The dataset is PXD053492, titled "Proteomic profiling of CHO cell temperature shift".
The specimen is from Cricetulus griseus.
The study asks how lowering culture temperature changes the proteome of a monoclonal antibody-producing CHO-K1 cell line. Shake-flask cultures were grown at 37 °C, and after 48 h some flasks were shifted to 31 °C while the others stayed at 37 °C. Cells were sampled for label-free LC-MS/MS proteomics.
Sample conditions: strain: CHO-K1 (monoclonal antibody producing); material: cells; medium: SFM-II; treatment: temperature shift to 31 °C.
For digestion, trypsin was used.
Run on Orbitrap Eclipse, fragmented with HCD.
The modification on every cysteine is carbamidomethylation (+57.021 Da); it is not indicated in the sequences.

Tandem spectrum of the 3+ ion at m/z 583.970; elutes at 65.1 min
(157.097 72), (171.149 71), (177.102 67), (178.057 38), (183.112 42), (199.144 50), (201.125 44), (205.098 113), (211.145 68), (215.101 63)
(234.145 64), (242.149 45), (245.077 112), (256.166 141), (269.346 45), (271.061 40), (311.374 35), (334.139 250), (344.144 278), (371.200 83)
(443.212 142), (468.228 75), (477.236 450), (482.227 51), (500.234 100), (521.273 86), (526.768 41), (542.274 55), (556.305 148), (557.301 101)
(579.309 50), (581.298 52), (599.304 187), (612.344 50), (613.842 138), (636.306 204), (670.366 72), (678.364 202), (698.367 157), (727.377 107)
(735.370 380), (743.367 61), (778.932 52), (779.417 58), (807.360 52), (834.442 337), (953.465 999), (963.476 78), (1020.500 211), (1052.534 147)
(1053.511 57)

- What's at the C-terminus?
  Lysine (K).

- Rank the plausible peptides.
  * VGVVDEVVPEDQIHSK 99%

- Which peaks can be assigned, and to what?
  m/z 157.097: b2
m/z 171.149: int. VV-CO
m/z 177.102: y3-H2O²⁺
m/z 199.144: int. VV
m/z 215.101: int. VD
m/z 234.145: y2
m/z 242.149: int. QI
m/z 245.077: int. DE
m/z 256.166: b3
m/z 344.144: int. VDE
m/z 371.200: y3
m/z 443.212: int. VVDE
m/z 468.228: y8-H2O²⁺
m/z 477.236: y8²⁺
m/z 526.768: y9²⁺
m/z 581.298: b6-H2O
m/z 599.304: b6
m/z 612.344: y5
m/z 698.367: b7
m/z 727.377: y6
m/z 779.417: b8-H2O
m/z 953.465: y8
m/z 1052.534: y9

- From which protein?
  Enoyl-CoA delta isomerase 1, mitochondrial (LOC100773350, A0A9J7GAQ3), residues 207 to 222 (not unique: other genes encoding it, 3).

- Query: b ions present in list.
  b2, b3, b6 and b7.

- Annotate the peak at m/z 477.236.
  The peak at m/z 477.236 belongs to y8²⁺, i.e. the last 8 residues (PEDQIHSK), charge 2+.

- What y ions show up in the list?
  y2, y3, y5, y6, y8 and y9.